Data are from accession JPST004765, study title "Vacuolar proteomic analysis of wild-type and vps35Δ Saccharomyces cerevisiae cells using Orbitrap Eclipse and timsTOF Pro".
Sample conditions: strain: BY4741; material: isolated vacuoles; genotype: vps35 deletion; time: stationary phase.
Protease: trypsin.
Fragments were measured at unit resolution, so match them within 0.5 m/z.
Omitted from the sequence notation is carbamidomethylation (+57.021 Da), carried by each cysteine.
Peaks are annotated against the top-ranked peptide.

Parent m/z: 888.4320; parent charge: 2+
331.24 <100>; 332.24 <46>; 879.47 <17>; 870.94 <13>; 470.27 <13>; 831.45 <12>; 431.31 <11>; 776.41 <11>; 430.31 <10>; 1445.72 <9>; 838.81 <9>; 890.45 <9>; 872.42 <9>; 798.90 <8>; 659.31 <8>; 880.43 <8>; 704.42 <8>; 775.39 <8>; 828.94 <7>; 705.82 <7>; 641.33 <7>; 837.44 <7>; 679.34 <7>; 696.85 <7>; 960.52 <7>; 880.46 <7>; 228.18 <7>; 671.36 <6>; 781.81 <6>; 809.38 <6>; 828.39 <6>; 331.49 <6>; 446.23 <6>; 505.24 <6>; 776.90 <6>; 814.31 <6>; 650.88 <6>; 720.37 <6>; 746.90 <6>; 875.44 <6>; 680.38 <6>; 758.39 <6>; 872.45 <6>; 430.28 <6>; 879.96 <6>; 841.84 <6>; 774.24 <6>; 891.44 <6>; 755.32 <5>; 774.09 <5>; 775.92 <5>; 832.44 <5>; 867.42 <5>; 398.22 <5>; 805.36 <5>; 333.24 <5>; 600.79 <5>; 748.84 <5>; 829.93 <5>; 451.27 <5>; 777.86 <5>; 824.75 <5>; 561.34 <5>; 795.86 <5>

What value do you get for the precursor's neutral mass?
The value is 1774.849 Da, the product of (m/z − 1.00728) and 2.

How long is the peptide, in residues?
It has 17 residues.

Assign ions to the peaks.
331.24: y3 +PSK
430.31: y4 +V
775.39: y7 +MTL
831.45: y16++
228.18: b2 +NL
470.27: b5 +GGQ
671.36: b7 +SN
872.42: b9 +NS
1445.72: b14
758.39: y7-NH3
879.47: prec-H2O++

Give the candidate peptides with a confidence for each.
NLGGQSNNSEMTLVPSK (99%)

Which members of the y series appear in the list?
y3, y4, y7 and y16.

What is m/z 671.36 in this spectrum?
m/z 671.36 is assigned as b7, that is, the first 7 residues (NLGGQSN), charge 1+.

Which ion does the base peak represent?
It is y3 at m/z 331.24: the last 3 residues (PSK), charge 1+.